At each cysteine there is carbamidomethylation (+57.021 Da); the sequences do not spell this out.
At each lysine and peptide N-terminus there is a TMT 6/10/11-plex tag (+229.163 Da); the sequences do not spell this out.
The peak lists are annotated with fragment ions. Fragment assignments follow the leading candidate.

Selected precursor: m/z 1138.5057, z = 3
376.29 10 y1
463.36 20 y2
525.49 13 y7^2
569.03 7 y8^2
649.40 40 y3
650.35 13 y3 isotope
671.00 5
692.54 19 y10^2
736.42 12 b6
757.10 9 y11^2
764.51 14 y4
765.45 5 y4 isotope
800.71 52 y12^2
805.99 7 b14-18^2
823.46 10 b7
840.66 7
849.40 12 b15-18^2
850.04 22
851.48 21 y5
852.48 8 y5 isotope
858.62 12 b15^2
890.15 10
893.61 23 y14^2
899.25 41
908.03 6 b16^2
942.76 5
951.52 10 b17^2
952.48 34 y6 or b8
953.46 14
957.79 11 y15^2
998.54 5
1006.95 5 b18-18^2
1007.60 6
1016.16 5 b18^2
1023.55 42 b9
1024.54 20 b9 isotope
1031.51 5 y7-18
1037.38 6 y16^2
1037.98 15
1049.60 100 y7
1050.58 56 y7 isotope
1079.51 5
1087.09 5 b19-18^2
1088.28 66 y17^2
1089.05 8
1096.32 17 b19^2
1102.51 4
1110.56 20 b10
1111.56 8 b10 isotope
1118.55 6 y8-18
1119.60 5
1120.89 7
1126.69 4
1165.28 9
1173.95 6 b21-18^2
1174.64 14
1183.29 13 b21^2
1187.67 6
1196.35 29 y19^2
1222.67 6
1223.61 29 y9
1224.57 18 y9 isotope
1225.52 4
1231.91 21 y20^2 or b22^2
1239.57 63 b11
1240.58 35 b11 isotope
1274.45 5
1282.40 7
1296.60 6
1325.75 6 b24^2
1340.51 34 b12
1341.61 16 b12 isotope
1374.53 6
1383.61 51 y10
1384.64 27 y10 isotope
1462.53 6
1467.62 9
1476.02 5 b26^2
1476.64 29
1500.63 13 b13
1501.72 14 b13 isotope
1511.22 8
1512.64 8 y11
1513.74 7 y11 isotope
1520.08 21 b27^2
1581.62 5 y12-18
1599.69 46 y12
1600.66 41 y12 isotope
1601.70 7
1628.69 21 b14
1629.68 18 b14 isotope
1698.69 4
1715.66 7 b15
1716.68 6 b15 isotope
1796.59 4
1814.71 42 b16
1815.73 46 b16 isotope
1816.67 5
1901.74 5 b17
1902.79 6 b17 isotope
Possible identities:
#1 SSSSASSEASETCQSVSECSSPTSDWSK | 99%
Molecular formula: C130[13C]8H219N35[15N]2O59S2 | Error: +0.8 ppm | Explained intensity: 82% | Bond coverage: 20 of 27 | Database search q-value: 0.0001 | Organism: Homo sapiens | Neutral mass: 3412.495 Da | Residues whose order the peaks leave open: S1-S6, E8-A9, P22-T23

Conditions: The origin of the sample is Homo sapiens. Recorded for this sample: run type: fraction series; strain: Jurkat; material: cells; health: T-cell acute lymphoblastic leukemia cell line; time: 4 hours; tmt channels: vehicle (DMSO) x3, ALV1 1 µM, ALV2 1 µM; fraction: 6. Proteolysis: trypsin. Setup: Orbitrap Fusion Lumos, CID. Fragment m/z values are accurate only to about 0.5.